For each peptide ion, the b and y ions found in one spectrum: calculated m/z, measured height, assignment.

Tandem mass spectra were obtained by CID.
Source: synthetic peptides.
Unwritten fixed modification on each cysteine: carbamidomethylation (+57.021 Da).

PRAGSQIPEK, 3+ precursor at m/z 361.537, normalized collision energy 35
(127.5842,5)[b2++] (147.1128,80)[y1+] (163.1028,4)[b3++] (187.1077,79)[y3++]
(191.6135,10)[b4++] (235.1295,40)[b5++] (243.6497,88)[y4++] (254.1611,33)[b2+]
(276.1554,89)[y2+] (299.1588,353)[b6++] (307.6790,38)[y5++] (355.7008,1000)[b7++]
(373.2082,976)[y3+] (379.7058,24)[y7++] (382.2197,30)[b4+] (415.2243,98)[y8++]
(468.7485,107)[b9++] (469.2518,94)[b5+] (486.2922,216)[y4+] (493.2749,32)[y9++]
(597.3104,496)[b6+] (614.3508,11)[y5+] (701.3828,1)[y6+] (710.3944,50)[b7+]
(758.4043,2)[y7+]

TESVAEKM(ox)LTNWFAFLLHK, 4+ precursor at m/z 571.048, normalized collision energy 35
(170.7848,8)[y4+++] (199.1315,12)[y3++] (219.8076,2)[y5+++] (231.0975,723)[b2+]
(255.6736,8)[y4++] (284.1717,62)[y2+] (292.5095,4)[y7+++] (318.1296,57)[b3+]
(329.2078,91)[y5++] (354.5359,8)[y8+++] (364.7263,64)[y6++] (373.1900,11)[b7++]
(392.5502,6)[y9+++] (397.2558,109)[y3+] (417.1980,21)[b4+] (426.2328,15)[y10+++]
(438.2605,167)[y7++] (446.7077,21)[b8++] (463.9274,81)[y11+++] (488.2351,46)[b5+]
(503.2497,123)[b9++] (510.3398,146)[y4+] (512.9393,157)[y12+++] (531.3002,103)[y8++]
(555.6376,494)[y13+++] (588.3217,125)[y9++] (610.7950,63)[b11++] (617.2777,74)[b6+]
(638.8455,92)[y10++] (657.4083,362)[y5+] (684.3643,22)[y17+++] (695.3875,174)[y11++]
(703.8347,105)[b12++] (712.3592,96)[b18+++] (727.3785,502)[y18+++] (728.4454,1000)[y6+]
(745.3727,54)[b7+] (768.9052,236)[y12++] (777.3689,61)[b13++] (812.8875,70)[b14++]
(832.9527,46)[y13++] (875.5138,207)[y7+] (886.4216,29)[b15++] (892.4081,21)[b8+]
(897.4740,37)[y14++] (932.9926,185)[y15++] (942.9637,5)[b16++] (982.5268,6)[y16++]
(999.5057,6)[b17++] (1005.4921,13)[b9+] (1061.5931,33)[y8+] (1068.0352,1)[b18++]
(1090.5641,3)[y18++] (1106.5398,8)[b10+] (1175.6360,14)[y9+] (1220.5828,11)[b11+]
(1276.6837,4)[y10+] (1389.7678,1)[y11+] (1624.7676,1)[b14+]

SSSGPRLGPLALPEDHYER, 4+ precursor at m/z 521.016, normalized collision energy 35
(175.0713,44)[b2+] (175.1190,44)[y1+] (202.0994,7)[y4+++] (234.1161,1)[y3++]
(240.4418,3)[y5+++] (262.1034,4)[b3+] (283.4560,6)[y6+++] (286.6430,3)[b6++]
(302.6455,16)[y4++] (304.1616,1)[y2+] (315.8069,11)[y7+++] (319.1248,7)[b4+]
(343.1850,5)[b7++] (353.5016,22)[y8+++] (360.1590,34)[y5++] (371.6957,12)[b8++]
(377.1806,3)[y9+++] (414.8753,9)[y10+++] (416.1776,28)[b5+] (420.2221,6)[b9++]
(424.6803,3)[y6++] (447.2262,127)[y11+++] (466.2334,31)[y12+++] (467.2249,10)[y3+]
(473.2067,1000)[y7++] (476.7642,14)[b10++] (503.9281,16)[y13+++] (512.2827,896)[b11++]
(529.7487,56)[y8++] (538.9460,2)[b16+++] (565.2673,117)[y9++] (568.8248,20)[b12++]
(572.2787,4)[b6+] (593.3004,6)[b17+++] (607.3198,97)[y16+++] (617.3511,5)[b13++]
(621.8093,26)[y10++] (636.3146,3)[b18+++] (665.3412,61)[y18+++] (670.3357,56)[y11++]
(681.8724,9)[b14++] (685.3628,6)[b7+] (698.8464,6)[y12++] (719.3107,3)[y5+]
(739.3859,7)[b15++] (742.3842,17)[b8+] (833.4390,2)[y14++] (848.3533,3)[y6+]
(889.4470,1)[b17++] (945.4061,30)[y7+] (952.5211,1)[b10+] (953.9683,1)[b18++]
(953.9921,1)[y17++] (1023.5582,1)[b11+] (1058.4901,1)[y8+] (1136.6422,1)[b12+]

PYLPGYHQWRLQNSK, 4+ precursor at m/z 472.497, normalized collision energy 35
(147.1128,7)[y1+] (234.1448,26)[y2+] (249.1487,66)[y6+++] (261.1234,108)[b2+]
(295.1689,3)[y5++] (311.1751,2)[y7+++] (348.1878,8)[y3+] (373.2194,7)[y6++]
(374.2074,55)[b3+] (399.5476,107)[y9+++] (414.7056,49)[b7++] (433.5525,6)[b10+++]
(453.9021,153)[y10+++] (466.2591,57)[y7++] (471.2472,1)[b11+++] (471.2602,1)[b4+]
(472.9092,1)[y11+++] (476.2463,3)[y4+] (478.7349,10)[b8++] (505.2601,1000)[y12+++]
(528.2817,33)[b5+] (530.2883,131)[y8++] (542.9548,558)[y13+++] (551.9477,44)[b13+++]
(571.7745,29)[b9++] (580.9584,39)[b14+++] (589.3304,11)[y5+] (597.3093,51)[y14+++]
(598.8178,119)[y9++] (680.3495,41)[y10++] (691.3450,30)[b6+] (706.3671,4)[b11++]
(708.8602,111)[y11++] (745.4315,3)[y6+] (757.3866,409)[y12++] (770.3964,10)[b12++]
(813.9286,4)[y13++] (827.4178,5)[b13++] (828.4039,7)[b7+] (895.4603,1)[y14++]
(931.5108,5)[y7+] (1059.5695,2)[y8+] (1196.6283,1)[y9+]